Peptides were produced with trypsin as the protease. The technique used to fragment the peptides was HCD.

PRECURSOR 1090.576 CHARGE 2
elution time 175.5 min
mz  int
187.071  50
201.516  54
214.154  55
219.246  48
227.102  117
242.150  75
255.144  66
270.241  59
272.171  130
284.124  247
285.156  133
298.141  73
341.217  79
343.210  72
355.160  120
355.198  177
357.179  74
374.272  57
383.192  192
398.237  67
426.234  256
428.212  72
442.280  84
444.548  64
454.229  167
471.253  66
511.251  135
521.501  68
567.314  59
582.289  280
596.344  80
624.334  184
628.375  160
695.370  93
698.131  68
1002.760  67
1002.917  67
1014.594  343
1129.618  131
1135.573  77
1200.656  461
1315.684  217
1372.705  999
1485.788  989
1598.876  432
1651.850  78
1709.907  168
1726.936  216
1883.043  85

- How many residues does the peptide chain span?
  Number of residues: 22.

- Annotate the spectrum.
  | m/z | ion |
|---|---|
| 272.171 | y2 |
| 343.210 | y3 |
| 442.280 | y4 |
| 628.375 | y6 |
| 1014.594 | y10 |
| 1129.618 | y11 |
| 1200.656 | y12 |
| 1315.684 | y13 |
| 1372.705 | y14 |
| 1485.788 | y15 |
| 1598.876 | y16 |
| 1726.936 | y17 |
| 1883.043 | y19 |
| 298.141 | b3 |
| 355.160 | b4 |
| 454.229 | b5 |
| 582.289 | b6 |
| 695.370 | b7 |
| 255.144 | y2-NH3 |
| 1709.907 | y17-NH3 |
| 426.234 | a5 |
| 187.071 | internal-EG |
| 214.154 | internal-QI-CO |
| 227.102 | internal-PE |
| 242.150 | internal-QI |
| 284.124 | internal-PEG |
| 285.156 | internal-GVQ |
| 341.217 | internal-VQI |
| 357.179 | internal-LGDA |
| 383.192 | internal-PEGV |
| 398.237 | internal-GVQI |
| 511.251 | internal-PEGVQ |
| 624.334 | internal-PEGVQI |

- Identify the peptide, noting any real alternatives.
  APEGVQILGDADTSVVSVVAPR
Confidence: 0.99
Also possible: none found

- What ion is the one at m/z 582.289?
  Ion: b6. m/z: 582.289. Corresponds to the first 6 residues (APEGVQ), charge 1+.

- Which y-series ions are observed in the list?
  y2, y3, y4, y6, y10, y11, y12, y13, y14, y15, y16, y17 and y19.

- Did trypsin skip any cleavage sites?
  No missed sites.

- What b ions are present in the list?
  b3, b4, b5, b6 and b7.